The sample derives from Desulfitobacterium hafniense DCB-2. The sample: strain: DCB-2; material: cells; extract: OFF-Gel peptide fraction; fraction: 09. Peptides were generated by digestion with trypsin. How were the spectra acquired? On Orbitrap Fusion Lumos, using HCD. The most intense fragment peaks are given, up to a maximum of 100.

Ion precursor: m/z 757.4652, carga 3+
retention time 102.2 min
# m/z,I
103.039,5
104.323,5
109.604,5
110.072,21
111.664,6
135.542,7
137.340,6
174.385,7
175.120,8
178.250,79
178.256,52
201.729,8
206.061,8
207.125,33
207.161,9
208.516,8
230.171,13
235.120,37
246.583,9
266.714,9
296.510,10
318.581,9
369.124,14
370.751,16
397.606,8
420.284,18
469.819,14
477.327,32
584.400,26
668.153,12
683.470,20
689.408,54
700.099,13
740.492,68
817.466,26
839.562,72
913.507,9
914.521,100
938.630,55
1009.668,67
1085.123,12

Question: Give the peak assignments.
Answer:
477.327,y(2) +TK[TMT6plex]
689.408,y(4) +PD
817.466,y(6) +GA
914.521,y(7) +P
584.400,b(3) +[TMT6plex]-LLQ
683.470,b(4) +V
740.492,b(5) +G
839.562,b(6) +V
938.630,b(7) +V
1009.668,b(8) +A
207.125,int PH-CO
235.120,int PH
110.072,Imm-H
230.171,whole tag

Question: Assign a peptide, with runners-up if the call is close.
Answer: [TMT6plex]-LLQVGVVAPHLPGAPDTK[TMT6plex], 0.99

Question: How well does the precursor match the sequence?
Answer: The mass error is +7.7 ppm, as the calculated m/z is 757.4594.

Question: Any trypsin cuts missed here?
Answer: Missed cleavages: none.

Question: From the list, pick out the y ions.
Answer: y2, y4, y6 and y7.

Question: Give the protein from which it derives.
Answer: Beta-galactosidase/beta-glucuronidase-like protein (Dhaf_4077, B8FT70), residues 587 to 604.